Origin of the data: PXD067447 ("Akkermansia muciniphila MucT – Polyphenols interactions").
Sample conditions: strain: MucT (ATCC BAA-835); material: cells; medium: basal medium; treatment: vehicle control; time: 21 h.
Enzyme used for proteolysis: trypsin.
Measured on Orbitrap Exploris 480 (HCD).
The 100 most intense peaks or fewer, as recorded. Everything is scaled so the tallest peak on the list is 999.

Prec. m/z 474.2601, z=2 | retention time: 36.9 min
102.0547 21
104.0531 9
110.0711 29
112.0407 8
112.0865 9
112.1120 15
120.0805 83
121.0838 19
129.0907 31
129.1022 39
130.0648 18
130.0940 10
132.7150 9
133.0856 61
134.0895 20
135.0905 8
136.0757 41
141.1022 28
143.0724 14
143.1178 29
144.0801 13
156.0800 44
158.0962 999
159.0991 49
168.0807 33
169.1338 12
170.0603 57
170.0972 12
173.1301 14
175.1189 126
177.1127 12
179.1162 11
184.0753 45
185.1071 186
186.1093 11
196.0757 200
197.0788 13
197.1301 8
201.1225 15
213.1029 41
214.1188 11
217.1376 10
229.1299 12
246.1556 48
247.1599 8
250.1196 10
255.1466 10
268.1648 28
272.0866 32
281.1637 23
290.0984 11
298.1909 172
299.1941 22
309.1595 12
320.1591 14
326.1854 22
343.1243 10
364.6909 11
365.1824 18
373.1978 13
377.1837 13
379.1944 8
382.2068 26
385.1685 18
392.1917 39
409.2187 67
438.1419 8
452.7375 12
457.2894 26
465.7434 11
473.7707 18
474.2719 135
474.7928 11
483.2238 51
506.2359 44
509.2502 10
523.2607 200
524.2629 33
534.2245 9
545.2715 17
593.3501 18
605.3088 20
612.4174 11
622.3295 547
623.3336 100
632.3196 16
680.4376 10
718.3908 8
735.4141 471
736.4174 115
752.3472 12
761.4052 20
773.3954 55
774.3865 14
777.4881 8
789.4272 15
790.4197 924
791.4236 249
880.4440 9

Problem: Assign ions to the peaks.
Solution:
112.0865 imm R-17
136.0757 imm Y
175.1189 y1
185.1071 a1
186.1093 a1+i
213.1029 b1
229.1299 y2-17
246.1556 y2
247.1599 y2+i
298.1909 a2
299.1941 a2+i
326.1854 b2
377.1837 internal VNY
392.1917 y3-17
409.2187 y3
465.7434 parent-17(2+)
506.2359 y4-17
523.2607 y4
524.2629 y4+i
605.3088 y5-17
622.3295 y5
623.3336 y5+i
718.3908 y6-17
735.4141 y6
736.4174 y6+i
773.3954 b6

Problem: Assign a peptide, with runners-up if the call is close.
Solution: [Delta:H(2)C(2)]-WIVNYAR (0.85)

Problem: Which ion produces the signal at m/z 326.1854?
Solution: The ion b2 gives the peak at m/z 326.1854; it corresponds to the first 2 residues (WI), charge 1+.

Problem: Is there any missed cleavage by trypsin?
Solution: No missed sites.

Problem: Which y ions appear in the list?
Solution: y1, y2, y3, y4, y5 and y6.